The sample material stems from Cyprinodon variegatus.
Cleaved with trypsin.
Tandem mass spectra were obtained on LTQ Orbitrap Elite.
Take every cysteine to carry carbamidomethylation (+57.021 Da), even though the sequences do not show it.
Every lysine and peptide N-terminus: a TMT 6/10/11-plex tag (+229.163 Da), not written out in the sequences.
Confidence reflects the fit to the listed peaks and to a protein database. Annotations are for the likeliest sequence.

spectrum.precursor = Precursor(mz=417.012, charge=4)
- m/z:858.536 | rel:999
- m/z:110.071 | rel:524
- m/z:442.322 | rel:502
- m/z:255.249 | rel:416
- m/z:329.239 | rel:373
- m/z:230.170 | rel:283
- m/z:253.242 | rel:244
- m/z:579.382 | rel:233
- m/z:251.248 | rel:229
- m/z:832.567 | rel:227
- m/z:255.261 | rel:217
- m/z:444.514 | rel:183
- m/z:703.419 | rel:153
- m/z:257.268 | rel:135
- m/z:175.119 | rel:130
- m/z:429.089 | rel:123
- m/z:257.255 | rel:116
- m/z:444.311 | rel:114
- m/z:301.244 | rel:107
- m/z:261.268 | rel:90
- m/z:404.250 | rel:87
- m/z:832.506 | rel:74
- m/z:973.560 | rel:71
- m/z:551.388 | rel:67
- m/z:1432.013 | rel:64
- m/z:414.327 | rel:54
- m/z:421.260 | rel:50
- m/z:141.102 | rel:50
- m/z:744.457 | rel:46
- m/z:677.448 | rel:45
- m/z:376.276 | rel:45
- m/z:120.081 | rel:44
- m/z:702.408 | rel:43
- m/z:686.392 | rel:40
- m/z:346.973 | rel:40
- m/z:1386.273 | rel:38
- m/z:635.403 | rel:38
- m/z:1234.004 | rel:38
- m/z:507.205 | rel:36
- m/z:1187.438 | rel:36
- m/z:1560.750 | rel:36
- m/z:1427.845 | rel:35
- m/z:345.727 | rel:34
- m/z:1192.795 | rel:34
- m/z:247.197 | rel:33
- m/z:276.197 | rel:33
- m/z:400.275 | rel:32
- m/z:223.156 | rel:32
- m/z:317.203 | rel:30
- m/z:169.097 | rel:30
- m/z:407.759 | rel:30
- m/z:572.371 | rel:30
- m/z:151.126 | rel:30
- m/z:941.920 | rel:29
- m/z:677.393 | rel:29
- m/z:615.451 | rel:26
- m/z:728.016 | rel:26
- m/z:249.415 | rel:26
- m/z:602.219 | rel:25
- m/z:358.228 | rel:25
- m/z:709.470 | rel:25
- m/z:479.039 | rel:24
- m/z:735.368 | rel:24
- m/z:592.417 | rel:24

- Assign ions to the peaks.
  y_1	175.119
y_4(2+)	345.727
y_6	858.536
y_7	973.560
b_1	329.239
b_2	442.322
b_3	579.382
b_5(2+)	404.250
y_3-NH3	572.371
y_5-NH3	744.457
y_6-NH3(2+)	421.260
a_1	301.244
a_2	414.327
a_3	551.388
internal PA-CO	141.102
internal PA	169.097
Imm-H	110.071
intact tag	230.170

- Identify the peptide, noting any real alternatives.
  VIHIDPATGKR (prob. 99%)

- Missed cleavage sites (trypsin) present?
  1, C-terminal to K10.

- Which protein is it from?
  Regucalcin (A0A3Q2DBZ5), residues 223 to 233; it is shared, with other genes numbering 1.